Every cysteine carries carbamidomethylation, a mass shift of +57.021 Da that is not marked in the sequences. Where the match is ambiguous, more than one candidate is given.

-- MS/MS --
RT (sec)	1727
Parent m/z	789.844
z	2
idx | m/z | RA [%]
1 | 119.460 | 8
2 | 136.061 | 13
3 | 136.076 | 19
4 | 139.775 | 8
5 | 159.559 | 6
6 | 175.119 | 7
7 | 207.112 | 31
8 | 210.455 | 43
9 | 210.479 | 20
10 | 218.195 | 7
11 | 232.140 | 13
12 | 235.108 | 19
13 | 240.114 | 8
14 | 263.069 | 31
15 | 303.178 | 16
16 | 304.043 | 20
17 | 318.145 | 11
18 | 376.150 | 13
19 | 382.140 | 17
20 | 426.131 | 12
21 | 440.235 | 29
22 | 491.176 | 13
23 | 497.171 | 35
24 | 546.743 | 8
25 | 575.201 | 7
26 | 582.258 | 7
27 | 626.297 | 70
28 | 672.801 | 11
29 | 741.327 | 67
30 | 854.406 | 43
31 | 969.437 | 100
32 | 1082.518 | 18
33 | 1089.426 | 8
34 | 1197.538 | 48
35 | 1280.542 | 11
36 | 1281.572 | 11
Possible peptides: {"AYM[+15.9949]DIDIDGEHAGR": "secure"}
Calculated monoisotopic mass: 1577.6780 Da; Share of listed intensity explained: 75%; Cleavages seen: 11 of 13; Protein match: Peptidyl-prolyl cis-trans isomerase (TGME49_221210, S8F7V1); Location: 25-38; Taxon: Toxoplasma gondii; Measured neutral mass: 1577.673 Da
Identified fragments: Y immonium (136.076); y1 (175.119); a2 (207.112); y2 (232.140); b2 (235.108); internal-M[+15.9949]D (263.069); y3 (303.178); b3-CH4SO (318.145); internal-M[+15.9949]DI (376.150); b3 (382.140); internal-YM[+15.9949]D (426.131); y4 (440.235); b4 (497.171); y6 (626.297); y12++ (672.801); y7 (741.327); y8 (854.406); y9 (969.437); y10 (1082.518); y11 (1197.538)

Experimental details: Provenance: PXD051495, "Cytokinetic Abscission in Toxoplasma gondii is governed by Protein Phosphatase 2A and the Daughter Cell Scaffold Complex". The biological source of the sample is Toxoplasma gondii. The proteins had been digested by trypsin. Data acquired on Q Exactive HF.